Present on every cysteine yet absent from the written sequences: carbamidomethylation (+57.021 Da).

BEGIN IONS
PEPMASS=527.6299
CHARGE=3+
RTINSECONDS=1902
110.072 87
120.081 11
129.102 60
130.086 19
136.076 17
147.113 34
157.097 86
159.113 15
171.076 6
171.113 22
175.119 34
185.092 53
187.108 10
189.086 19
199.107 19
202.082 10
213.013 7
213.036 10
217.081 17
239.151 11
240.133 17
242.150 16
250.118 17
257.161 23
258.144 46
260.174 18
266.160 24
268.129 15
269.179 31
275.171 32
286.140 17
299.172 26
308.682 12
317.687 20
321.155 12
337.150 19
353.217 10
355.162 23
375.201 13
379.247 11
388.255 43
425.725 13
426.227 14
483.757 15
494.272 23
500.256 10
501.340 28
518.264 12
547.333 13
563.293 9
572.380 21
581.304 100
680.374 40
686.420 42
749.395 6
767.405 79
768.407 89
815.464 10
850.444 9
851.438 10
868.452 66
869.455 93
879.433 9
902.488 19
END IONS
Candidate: HKISVNSENALLQK (secure)
Elemental formula: C68H117N21O22 | Calculated monoisotopic mass: 1579.8682 Da | Mass error: -0.2 ppm | Matched intensity: 33% | Backbone bonds with an ion: 10 of 13 | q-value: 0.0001 | Taxon: Dreissena polymorpha | Order not fixed by the main ion series: H1-K2, S4-N6
Peak annotations: 147.113 is y1, 275.171 is y2, 388.255 is y3, 501.340 is y4, 572.380 is y5, 686.420 is y6, 815.464 is y7, 902.488 is y8, 266.160 is b2, 379.247 is b3, 129.102 is y1-H2O, 130.086 is y1-NH3, 257.161 is y2-H2O, 258.144 is y2-NH3, 500.256 is y9-NH3(2+), 547.333 is b5-H2O, 749.395 is b7-NH3, 375.201 is b7-NH3(2+), 299.172 is int(NAL), 110.072 is imm H

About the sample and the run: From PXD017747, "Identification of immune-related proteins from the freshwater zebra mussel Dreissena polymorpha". The specimen is from Dreissena polymorpha. The enzyme used for digestion was trypsin. Data acquired on Q Exactive HF.